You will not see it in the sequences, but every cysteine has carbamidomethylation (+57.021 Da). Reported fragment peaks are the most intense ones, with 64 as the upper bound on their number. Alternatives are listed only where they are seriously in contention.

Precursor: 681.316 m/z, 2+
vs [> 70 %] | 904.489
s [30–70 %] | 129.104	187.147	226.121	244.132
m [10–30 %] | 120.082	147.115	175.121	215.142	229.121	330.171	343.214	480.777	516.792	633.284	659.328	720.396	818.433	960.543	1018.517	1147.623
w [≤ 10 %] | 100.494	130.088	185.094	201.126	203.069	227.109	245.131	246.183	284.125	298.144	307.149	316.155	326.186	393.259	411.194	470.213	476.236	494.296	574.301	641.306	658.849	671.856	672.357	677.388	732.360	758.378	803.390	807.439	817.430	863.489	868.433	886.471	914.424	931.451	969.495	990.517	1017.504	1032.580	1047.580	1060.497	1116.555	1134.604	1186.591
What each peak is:
y1 +K 147.12
y2 +C 307.15
y3 +Y 470.21
y4 +Y 633.28
y6 +AV 803.39
y7 +Q 931.45
y8 +E 1060.50
b2 +DS 203.07
y1-H2O 129.10
y1-NH3 130.09
y7-NH3 914.42
Peptide: DSVEQAVYYCK
Confidence: probable
Elemental formula: C59H88N14O21S; Matched intensity: 19%; Protein match: Activity-dependent neuroprotector homeobox protein (ADNP, Q9H2P0); Location: 158-168; Protein's organism: Homo sapiens; Observed mass: 1360.617 Da; Peptide ends: one end was not made by the enzyme

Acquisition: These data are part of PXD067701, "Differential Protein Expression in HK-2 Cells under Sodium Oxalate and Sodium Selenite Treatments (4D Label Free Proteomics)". Biological source: Homo sapiens. Sample conditions: strain: HK-2; material: cells. enzyme=trypsin. Acquired on Q Exactive with HCD.